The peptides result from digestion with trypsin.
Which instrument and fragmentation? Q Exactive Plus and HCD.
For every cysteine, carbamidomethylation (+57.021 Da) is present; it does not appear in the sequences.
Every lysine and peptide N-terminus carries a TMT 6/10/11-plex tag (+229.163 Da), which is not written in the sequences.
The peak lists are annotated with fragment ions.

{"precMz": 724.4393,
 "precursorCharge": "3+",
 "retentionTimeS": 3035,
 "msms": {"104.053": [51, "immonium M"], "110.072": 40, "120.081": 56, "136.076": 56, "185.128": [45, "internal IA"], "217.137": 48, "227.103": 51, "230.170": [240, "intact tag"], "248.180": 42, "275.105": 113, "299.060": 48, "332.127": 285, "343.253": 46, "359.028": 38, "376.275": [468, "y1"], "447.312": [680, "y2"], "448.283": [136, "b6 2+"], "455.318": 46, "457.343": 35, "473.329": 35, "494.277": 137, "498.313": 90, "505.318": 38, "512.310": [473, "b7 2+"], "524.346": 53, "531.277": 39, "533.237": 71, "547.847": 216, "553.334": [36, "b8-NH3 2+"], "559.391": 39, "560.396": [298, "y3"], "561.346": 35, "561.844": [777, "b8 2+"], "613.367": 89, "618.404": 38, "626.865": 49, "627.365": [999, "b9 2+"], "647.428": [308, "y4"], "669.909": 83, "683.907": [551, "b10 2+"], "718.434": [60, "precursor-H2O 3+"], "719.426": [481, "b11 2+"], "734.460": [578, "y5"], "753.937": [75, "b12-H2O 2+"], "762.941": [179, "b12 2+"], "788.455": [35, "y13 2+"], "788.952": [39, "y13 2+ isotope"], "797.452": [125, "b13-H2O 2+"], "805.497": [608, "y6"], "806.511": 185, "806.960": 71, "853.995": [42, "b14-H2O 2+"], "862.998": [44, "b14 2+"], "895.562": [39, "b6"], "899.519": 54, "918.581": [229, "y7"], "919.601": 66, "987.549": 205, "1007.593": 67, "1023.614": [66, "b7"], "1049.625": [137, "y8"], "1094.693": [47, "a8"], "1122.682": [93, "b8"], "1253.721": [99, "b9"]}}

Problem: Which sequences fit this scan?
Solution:
#1 RLPGLEQVMIASSLAK	0.99

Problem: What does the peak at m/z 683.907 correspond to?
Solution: mz=683.907; ion=b10 2+; description=the first 10 residues (RLPGLEQVMI), charge 2+

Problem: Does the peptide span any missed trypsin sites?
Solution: 1 altogether: after R1.

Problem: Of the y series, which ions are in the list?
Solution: y1, y2, y3, y4, y5, y6, y7, y8 and y13.

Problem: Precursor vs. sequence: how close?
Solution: That is an error of +2.2 ppm, since the calculated m/z is 724.4377.